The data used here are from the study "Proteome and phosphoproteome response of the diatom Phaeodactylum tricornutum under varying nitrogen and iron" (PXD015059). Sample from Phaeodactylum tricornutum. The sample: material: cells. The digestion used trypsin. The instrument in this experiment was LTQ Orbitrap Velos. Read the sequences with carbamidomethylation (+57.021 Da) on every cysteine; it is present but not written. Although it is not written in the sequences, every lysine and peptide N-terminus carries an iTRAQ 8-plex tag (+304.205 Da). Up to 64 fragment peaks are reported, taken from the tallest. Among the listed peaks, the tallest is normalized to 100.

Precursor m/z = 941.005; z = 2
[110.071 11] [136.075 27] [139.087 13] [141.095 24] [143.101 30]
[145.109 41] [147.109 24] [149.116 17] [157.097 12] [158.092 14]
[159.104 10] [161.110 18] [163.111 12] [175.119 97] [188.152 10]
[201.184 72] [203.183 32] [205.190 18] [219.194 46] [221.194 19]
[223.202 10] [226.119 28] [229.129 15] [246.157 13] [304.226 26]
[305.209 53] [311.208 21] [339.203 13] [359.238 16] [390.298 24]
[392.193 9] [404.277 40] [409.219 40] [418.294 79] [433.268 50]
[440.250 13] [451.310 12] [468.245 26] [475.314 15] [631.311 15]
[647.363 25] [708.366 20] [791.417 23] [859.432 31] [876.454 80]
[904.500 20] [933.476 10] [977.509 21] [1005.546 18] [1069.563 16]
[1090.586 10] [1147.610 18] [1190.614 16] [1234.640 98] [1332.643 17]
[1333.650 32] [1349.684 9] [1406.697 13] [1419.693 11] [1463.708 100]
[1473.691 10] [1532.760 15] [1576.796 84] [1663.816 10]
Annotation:
mz,ion
175.119,y1+ +R
246.157,y2+ +A
409.219,y3+ +Y
708.366,y6+ +GLE
876.454,y8+ +PA
977.509,y9+ +T
1090.586,y10+ +L
1147.610,y11+ +G
1234.640,y12+ +S
1349.684,y13+ +D
1406.697,y14+ +G
1463.708,y15+ +G
418.294,b1+ +I
475.314,b2+ +G
647.363,b4+ +GD
791.417,b6+ +SG
904.500,b7+ +L
1005.546,b8+ +T
158.092,y1-NH3+
229.129,y2-NH3+
392.193,y3-NH3+
859.432,y8-NH3+
1332.643,y13-NH3+
390.298,a1+
226.119,internal-PAG
339.203,internal-PAGL
468.245,internal-PAGLE
631.311,internal-PAGLEY
136.075,Y immonium
Proposed peptides: {"IGGDSGLTPAGLEYAR": 0.99}
Formula: C75[13C]7H133N22[15N]O27 | Monoisotopic mass: 1879.9946 Da | Protein's organism: Phaeodactylum tricornutum